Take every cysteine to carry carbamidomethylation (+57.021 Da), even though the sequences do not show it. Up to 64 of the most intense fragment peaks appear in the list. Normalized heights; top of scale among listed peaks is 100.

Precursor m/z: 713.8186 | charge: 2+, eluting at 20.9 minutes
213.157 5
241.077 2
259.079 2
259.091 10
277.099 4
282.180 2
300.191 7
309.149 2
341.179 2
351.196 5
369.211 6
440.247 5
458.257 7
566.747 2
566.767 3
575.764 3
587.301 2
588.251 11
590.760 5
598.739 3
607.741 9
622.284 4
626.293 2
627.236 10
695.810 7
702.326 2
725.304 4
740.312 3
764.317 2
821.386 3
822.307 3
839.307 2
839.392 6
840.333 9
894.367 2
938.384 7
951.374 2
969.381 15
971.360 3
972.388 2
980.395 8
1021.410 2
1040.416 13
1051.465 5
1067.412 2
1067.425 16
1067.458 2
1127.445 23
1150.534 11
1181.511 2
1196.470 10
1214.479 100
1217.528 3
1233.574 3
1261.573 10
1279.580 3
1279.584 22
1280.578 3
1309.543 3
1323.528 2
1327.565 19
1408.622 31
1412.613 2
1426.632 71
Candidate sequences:
1) VLSSAEDHPDVEE (confidence 0.99)
Calculated mass: 1425.6260 Da
Precursor mass error: -2.3 ppm
Matched intensity: 71%
Protein match: Ferric uptake regulation protein (fur, A0A0H3C2M1)
Location: 25-37
Protein's organism: Caulobacter vibrioides
Measured neutral mass: 1425.623 Da
Specificity: one end was not made by the enzyme
Order not fixed by the main ion series: P9-D10
Matched peaks:
y2	277.099
y5	588.251
y6	725.304
y7	840.333
y8	969.381
y9	1040.416
y10	1127.445
y11	1214.479
y11++	607.741
y12	1327.565
b2	213.157
b3	300.191
b5	458.257
b6	587.301
b7	702.326
b8	839.392
b10	1051.465
b11	1150.534
b11++	575.764
b12	1279.580
y2-H2O	259.091
y8-H2O	951.374
y11-H2O	1196.470
y11-H2O++	598.739
y12-H2O	1309.543
b3-H2O	282.180
b4-H2O	369.211
b5-H2O	440.247
b8-H2O	821.386
b11-H2O++	566.767
b12-H2O	1261.573
parent	1426.632
b12 isotope	1280.578

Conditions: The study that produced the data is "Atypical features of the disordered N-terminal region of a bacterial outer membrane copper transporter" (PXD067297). The sample comes from Caulobacter vibrioides NA1000. Sample conditions: strain: NA1000; medium: PYE. The peptides result from digestion with trypsin. Spectra were acquired on timsTOF Pro.